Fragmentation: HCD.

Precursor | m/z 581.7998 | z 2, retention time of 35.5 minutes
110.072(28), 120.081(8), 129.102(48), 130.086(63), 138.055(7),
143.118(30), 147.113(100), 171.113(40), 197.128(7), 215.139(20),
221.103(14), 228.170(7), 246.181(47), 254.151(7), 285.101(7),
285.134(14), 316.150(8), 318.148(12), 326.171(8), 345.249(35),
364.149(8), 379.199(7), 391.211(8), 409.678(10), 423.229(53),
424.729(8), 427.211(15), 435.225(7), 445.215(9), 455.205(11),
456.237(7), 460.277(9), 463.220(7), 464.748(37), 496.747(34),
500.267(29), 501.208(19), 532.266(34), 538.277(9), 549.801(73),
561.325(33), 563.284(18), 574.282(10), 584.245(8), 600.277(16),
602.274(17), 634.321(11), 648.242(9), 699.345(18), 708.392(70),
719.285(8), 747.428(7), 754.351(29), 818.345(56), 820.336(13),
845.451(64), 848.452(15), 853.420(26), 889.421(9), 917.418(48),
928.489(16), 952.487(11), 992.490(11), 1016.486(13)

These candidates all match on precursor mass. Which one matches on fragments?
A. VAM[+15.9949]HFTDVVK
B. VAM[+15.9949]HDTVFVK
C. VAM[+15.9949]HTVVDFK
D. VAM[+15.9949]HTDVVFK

Answer A: VAM[+15.9949]HFTDVVK. Series b and y, matched ions: 19 for A, 13 for B, 11 for C and 11 for D.

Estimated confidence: very high
Annotation: {"110.072": "imm. H", "120.081": "imm. F", "129.102": "y1-H2O", "130.086": "y1-NH3", "143.118": "a2", "147.113": "y1", "171.113": "b2", "228.170": "y2-H2O", "246.181": "y2", "254.151": "b3-CH4SO", "285.101": "internal M[+15.9949]H", "285.134": "internal HF", "316.150": "internal TDV", "318.148": "b3", "345.249": "y3", "364.149": "internal FTD", "391.211": "b4-CH4SO", "409.678": "b7(2+)", "423.229": "y7(2+)", "427.211": "a4", "455.205": "b4", "460.277": "y4", "463.220": "internal FTDV", "464.748": "y8-CH4SO(2+)", "496.747": "y8(2+)", "500.267": "y9-CH4SO(2+)", "501.208": "internal HFTD", "532.266": "y9(2+)", "538.277": "b5-CH4SO", "549.801": "p-CH4SO(2+)", "561.325": "y5", "574.282": "a5", "602.274": "b5", "708.392": "y6", "754.351": "b7-CH4SO", "818.345": "b7", "845.451": "y7", "853.420": "b8-CH4SO", "889.421": "a8", "917.418": "b8", "928.489": "y8-CH4SO", "952.487": "b9-CH4SO", "992.490": "y8", "1016.486": "b9"}